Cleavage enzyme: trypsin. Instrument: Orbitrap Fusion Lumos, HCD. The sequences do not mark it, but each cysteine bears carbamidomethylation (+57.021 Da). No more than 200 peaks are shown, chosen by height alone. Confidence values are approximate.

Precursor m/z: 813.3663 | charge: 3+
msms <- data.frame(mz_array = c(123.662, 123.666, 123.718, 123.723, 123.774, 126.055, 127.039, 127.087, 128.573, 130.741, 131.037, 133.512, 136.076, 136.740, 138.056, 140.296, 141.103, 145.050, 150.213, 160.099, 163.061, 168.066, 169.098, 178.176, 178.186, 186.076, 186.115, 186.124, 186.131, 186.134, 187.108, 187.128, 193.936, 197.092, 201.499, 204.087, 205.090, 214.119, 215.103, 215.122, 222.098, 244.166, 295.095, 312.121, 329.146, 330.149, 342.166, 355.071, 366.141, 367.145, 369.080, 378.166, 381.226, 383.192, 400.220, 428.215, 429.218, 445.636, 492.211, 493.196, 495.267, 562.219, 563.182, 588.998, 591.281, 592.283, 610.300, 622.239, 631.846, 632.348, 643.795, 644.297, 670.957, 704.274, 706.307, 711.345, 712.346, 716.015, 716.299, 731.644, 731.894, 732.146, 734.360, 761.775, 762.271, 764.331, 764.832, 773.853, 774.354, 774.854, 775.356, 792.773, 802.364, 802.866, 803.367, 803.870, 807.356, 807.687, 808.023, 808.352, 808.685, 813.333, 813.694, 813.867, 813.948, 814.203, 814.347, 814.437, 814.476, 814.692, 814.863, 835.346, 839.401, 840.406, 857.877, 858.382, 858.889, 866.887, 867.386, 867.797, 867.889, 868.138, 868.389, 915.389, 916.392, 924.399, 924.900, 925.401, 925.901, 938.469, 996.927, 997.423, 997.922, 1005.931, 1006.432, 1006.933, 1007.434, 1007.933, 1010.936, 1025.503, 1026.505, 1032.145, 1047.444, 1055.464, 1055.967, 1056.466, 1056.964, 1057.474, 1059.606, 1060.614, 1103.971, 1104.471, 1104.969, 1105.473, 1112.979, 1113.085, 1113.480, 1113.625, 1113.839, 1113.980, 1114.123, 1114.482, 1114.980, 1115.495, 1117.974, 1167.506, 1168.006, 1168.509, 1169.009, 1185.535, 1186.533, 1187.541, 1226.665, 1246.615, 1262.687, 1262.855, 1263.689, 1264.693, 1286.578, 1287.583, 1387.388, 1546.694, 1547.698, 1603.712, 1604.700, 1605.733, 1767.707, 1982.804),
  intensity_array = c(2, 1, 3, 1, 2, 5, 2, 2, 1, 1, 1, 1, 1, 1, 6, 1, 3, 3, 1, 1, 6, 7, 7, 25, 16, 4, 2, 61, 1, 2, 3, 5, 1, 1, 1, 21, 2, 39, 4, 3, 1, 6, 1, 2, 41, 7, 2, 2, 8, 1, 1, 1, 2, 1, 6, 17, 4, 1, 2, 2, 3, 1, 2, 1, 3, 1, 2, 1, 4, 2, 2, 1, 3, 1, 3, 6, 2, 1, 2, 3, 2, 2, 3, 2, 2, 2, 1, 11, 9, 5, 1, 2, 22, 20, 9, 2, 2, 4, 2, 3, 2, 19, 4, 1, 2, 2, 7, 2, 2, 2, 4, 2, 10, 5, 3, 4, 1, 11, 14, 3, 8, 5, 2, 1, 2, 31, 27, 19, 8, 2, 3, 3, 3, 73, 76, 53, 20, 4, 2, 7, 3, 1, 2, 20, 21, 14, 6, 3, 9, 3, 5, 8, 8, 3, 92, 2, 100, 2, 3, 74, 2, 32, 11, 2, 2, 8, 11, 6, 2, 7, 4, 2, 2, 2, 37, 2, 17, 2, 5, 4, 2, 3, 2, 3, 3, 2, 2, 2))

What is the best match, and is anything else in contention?
NVDVYDEGPYTCSVQTDNHPK (confidence 90%)

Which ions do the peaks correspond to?
* 136.076 = imm(Y)
* 169.098 = internal SV-H2O
* 186.124 = a2
* 187.108 = internal SV
* 197.092 = b2-NH3
* 214.119 = b2
* 215.103 = internal VD
* 215.122 = b2 M+1
* 244.166 = y2
* 312.121 = b3-NH3
* 329.146 = b3
* 330.149 = b3 M+1
* 378.166 = internal DVY
* 381.226 = y3
* 400.220 = a4
* 428.215 = b4
* 429.218 = b4 M+1
* 493.196 = internal DVYD
* 495.267 = y4
* 591.281 = b5
* 592.283 = b5 M+1
* 610.300 = y5
* 643.795 = y11++
* 644.297 = y11++ M+1
* 706.307 = b6
* 711.345 = y6
* 712.346 = y6 M+1
* 773.853 = y13++
* 774.354 = y13++ M+1
* 774.854 = y13++ M+2
* 775.356 = y13++ M+3
* 802.364 = y14++
* 802.866 = y14++ M+1
* 803.367 = y14++ M+2
* 803.870 = y14++ M+3
* 807.356 = parent-H2O+++
* 807.687 = parent-NH3+++
* 808.023 = parent-NH3+++ M+1
* 808.352 = parent-NH3+++ M+2
* 808.685 = parent-NH3+++ M+3
* 835.346 = b7
* 839.401 = y7
* 840.406 = y7 M+1
* 857.877 = y15-H2O++
* 858.382 = y15-H2O++ M+1
* 858.889 = y15-H2O++ M+2
* 866.887 = y15++
* 867.386 = y15++ M+1
* 867.889 = y15++ M+2
* 868.389 = y15++ M+3
* 915.389 = y16-H2O++
* 924.399 = y16++
* 924.900 = y16++ M+1
* 925.401 = y16++ M+2
* 925.901 = y16++ M+3
* 938.469 = y8
* 996.927 = y17-H2O++
* 997.423 = y17-H2O++ M+1
* 997.922 = y17-H2O++ M+2
* 1005.931 = y17++
* 1006.432 = y17++ M+1
* 1006.933 = y17++ M+2
* 1007.434 = y17++ M+3
* 1025.503 = y9
* 1026.505 = y9 M+1
* 1055.464 = y18++
* 1055.967 = y18++ M+1
* 1056.466 = y18++ M+2
* 1056.964 = y18++ M+3
* 1103.971 = y19-H2O++
* 1104.471 = y19-NH3++
* 1104.969 = y19-NH3++ M+1
* 1105.473 = y19-NH3++ M+2
* 1112.979 = y19++
* 1113.480 = y19++ M+1
* 1113.980 = y19++ M+2
* 1114.482 = y19++ M+3
* 1185.535 = y10
* 1186.533 = y10 M+1
* 1187.541 = y10 M+2
* 1286.578 = y11
* 1287.583 = y11 M+1
* 1546.694 = y13
* 1547.698 = y13 M+1
* 1603.712 = y14